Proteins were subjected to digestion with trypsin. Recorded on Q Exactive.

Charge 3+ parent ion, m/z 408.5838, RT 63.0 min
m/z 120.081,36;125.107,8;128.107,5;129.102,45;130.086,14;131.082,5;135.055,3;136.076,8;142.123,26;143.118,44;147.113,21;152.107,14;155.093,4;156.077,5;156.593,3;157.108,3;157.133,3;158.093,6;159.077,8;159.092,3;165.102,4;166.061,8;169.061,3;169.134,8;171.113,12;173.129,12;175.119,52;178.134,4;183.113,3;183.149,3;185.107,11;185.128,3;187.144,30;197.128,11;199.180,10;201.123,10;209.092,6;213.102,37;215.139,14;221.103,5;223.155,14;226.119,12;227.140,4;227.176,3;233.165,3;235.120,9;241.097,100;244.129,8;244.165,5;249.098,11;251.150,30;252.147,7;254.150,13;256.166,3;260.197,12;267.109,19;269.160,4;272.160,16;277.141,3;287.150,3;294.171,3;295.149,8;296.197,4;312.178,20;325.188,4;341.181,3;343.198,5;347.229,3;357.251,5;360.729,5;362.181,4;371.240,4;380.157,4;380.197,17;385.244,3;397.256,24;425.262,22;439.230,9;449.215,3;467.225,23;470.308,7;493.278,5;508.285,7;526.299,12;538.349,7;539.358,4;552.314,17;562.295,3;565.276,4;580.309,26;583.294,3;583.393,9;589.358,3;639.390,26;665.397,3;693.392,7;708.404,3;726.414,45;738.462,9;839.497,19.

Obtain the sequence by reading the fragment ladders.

The precursor m/z of 408.5838 at charge 3+ translates to a neutral mass of 1222.730 Da.

Series: y; read from: C-terminus; start: water plus a proton (19.018):
y1 147.113: +128.095 = K
y2 260.197: +113.084 = L/I
y3 397.256: +137.059 = H
y4 526.299: +129.043 = E
y6 726.414: +200.115 = possibly L/I + S, or T + V (order not shown)
y7 839.497: +113.083 = L/I
From: last y ion; to: whole peptide (MH+); difference: 384.24 = an unassigned stretch

b ions in order from the N-terminus, measured from a proton (1.007):
b2 215.139: +214.132 = possibly L/I + T (order not shown)
b3 272.160: +57.021 = G
b4 385.244: +113.084 = L/I

That gives [214.132]GLL[200.115]EHLK; these steps do not settle the rest. I and L are not distinguished.

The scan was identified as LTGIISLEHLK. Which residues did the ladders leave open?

214.132: LT, 214.132 by calculation
200.115: SL, 200.116 by calculation
Calculated mass 1222.729 Da; observed 1222.730 Da.

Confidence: 99%
Fragment matches:
- 129.102: y1-H2O+
- 726.414: y6+
- 187.144: a2+
- 397.256: y3+
- 467.225: int(SLEH)
- 147.113: y1+
- 839.497: y7+
- 272.160: b3+
- 215.139: b2+
- 130.086: y1-NH3+
- 254.150: b3-H2O+
- 260.197: y2+
- 526.299: y4+
- 197.128: b2-H2O+
- 508.285: y4-H2O+
- 357.251: a4+
- 244.165: a3+
- 493.278: int(LEHL)
- 708.404: y6-H2O+
- 385.244: b4+